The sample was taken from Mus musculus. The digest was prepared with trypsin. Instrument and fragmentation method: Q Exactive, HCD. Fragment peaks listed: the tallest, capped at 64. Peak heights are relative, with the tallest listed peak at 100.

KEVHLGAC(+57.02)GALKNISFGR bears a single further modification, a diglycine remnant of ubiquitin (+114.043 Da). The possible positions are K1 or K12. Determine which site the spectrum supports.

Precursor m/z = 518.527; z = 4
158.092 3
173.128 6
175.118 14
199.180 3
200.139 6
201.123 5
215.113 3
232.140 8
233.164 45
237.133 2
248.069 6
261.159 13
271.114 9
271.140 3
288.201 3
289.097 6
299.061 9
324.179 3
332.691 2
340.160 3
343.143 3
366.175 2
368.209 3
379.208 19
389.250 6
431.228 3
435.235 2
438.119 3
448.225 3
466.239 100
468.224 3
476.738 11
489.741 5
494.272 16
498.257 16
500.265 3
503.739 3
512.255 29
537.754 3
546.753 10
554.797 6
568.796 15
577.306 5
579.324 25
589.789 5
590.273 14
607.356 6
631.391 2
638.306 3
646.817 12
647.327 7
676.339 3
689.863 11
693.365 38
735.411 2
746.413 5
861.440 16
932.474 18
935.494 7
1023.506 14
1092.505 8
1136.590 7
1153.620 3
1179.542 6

Position of the modification: K12. Written out: KEVHLGAC(+57.02)GALK(+114.04)NISFGR. The signal assigned to b4 at 494.272, b10²⁺ at 512.255 and b11²⁺ at 568.796 is compatible with K12 and not with K1.

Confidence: 0.99
Peaks accounted for:
158.092: y1-NH3
173.128: int IS-CO
175.118: y1
201.123: int IS
215.113: y2-NH3
232.140: y2
237.133: int VH
289.097: int GAC(+57.02)
324.179: b6-NH3²⁺
332.691: b6²⁺
366.175: int EVH
368.209: b7²⁺
379.208: y3
448.225: b8²⁺
466.239: y4
468.224: b9-NH3²⁺
476.738: b9²⁺
494.272: b4
498.257: b13³⁺
503.739: b10-NH3²⁺
512.255: b10²⁺
568.796: b11²⁺
579.324: y5
607.356: b5
676.339: y6-NH3
689.863: b12²⁺
693.365: y6
735.411: b7
935.494: y7
1023.506: b10
1136.590: b11